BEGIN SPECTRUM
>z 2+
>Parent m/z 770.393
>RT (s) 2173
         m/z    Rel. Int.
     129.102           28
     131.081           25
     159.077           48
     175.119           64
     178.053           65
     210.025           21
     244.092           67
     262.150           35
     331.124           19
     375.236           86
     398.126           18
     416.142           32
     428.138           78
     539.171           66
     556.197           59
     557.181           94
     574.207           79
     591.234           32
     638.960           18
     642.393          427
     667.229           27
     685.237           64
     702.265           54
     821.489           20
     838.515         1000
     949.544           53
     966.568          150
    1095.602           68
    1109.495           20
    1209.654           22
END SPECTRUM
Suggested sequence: SAGDNEQPVPAVLSR
Est. probability: 99%
Mods: none
Molecular formula: C64H106N20O24
Theoretical neutral mass: 1538.7689 Da
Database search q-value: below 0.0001
Protein: Diaminopimelate decarboxylase (lysA, A0A9R0P5C7)
Observed mass: 1538.771 Da
Residues whose order the peaks leave open: S1-A2, G3-D4, P8-V9, P10-V12
Peak labels:
m/z 175.119: y1
m/z 262.150: y2
m/z 375.236: y3
m/z 642.393: y6
m/z 838.515: y8
m/z 966.568: y9
m/z 1095.602: y10
m/z 1209.654: y11
m/z 159.077: b2
m/z 331.124: b4
m/z 574.207: b6
m/z 702.265: b7
m/z 821.489: y8-17
m/z 949.544: y9-17
m/z 428.138: b5-17
m/z 556.197: b6-18
m/z 557.181: b6-17
m/z 685.237: b7-17
m/z 131.081: a2
m/z 244.092: int. NE
m/z 416.142: int. GDNE

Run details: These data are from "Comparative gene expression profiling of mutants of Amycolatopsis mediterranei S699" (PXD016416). This one is from Amycolatopsis mediterranei S699. Proteins were cut into peptides with trypsin. Mass spectrometer: Q Exactive.